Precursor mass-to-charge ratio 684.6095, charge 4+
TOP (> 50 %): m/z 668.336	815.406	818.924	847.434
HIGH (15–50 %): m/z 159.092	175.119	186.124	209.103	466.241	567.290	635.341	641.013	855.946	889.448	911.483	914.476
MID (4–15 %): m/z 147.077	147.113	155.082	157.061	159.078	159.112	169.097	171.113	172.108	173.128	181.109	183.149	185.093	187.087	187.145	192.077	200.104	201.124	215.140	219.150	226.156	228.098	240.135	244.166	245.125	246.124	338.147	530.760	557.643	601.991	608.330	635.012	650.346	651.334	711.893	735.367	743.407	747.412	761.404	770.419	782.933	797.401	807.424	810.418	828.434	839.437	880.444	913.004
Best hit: AHEGARPMRAIFLADGKVFTTGFSR
Estimated confidence: 90%
Also possible: none
Chemical formula: C122H191N37O33S
Calculated monoisotopic mass: 2734.4126 Da
From protein: Coronin (CORO1B, F7CVF5)
Residues: 196-220
Taxon: Equus caballus
Residues whose order the peaks leave open: A1-H2, G4-A14, G22-S24
Peak labels: int(TG) = 159.078 | y1+ = 175.119 | a2+ = 181.109 | int(GK) = 186.124 | b2+ = 209.103 | y2-NH3+ = 245.125 | b3+ = 338.147 | y4+ = 466.241 | b10-NH3++ = 530.760 | y5+ = 567.290 | b18+++ = 641.013 | y6+ = 668.336 | b14++ = 761.404 | y7-H2O+ = 797.401 | b15-NH3++ = 810.418 | y7+ = 815.406 | b15++ = 818.924 | b16++ = 847.434 | b17++ = 911.483 | y8+ = 914.476

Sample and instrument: The sample under study is from Equus caballus. Proteolytic enzyme: trypsin. Which fragmentation method? HCD.